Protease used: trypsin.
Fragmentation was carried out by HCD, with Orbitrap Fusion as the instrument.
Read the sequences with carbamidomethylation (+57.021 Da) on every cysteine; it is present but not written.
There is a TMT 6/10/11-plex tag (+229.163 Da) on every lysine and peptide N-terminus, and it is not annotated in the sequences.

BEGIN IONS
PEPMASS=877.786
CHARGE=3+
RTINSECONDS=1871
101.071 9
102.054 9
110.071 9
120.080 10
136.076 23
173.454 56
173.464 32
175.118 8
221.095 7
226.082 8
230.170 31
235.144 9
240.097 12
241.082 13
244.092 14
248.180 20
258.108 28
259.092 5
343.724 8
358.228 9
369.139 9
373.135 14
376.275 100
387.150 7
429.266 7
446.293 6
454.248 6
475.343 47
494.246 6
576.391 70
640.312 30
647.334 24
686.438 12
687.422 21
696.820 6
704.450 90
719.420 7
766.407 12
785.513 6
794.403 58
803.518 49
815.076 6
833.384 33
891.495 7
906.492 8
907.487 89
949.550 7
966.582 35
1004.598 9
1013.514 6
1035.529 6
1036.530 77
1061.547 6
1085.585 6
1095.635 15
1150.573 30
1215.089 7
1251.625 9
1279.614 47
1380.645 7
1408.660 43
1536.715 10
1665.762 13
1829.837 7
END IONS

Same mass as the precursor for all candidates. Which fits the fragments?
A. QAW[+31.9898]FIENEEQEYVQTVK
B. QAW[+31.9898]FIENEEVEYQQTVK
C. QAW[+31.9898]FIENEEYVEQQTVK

Candidate A: QAW[+31.9898]FIENEEQEYVQTVK. A count of matched b and y ions gives 17 for A, 13 for B and 13 for C.

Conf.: 0.90
Ions assigned: Q immonium = 101.07 | E immonium = 102.05 | F immonium = 120.08 | Y immonium = 136.08 | int EN-H2O = 226.08 | whole tag = 230.17 | int EQ-H2O = 240.10 | int EE-H2O = 241.08 | int EN = 244.09 | int EQ = 258.11 | int EE = 259.09 | y4-H2O 2+ = 343.72 | b1 = 358.23 | int EEQ-H2O = 369.14 | int ENE = 373.14 | y1 = 376.28 | int EEQ = 387.15 | b2 = 429.27 | y2 = 475.34 | y3 = 576.39 | b3 = 647.33 | y4-H2O = 686.44 | y4-NH3 = 687.42 | y4 = 704.45 | a4 = 766.41 | y5-H2O = 785.51 | b4 = 794.40 | y5 = 803.52 | b5 = 907.49 | y6-NH3 = 949.55 | y6 = 966.58 | b6 = 1036.53 | b7 = 1150.57 | a8 = 1251.63 | b8 = 1279.61 | b9 = 1408.66 | b10 = 1536.72 | b11 = 1665.76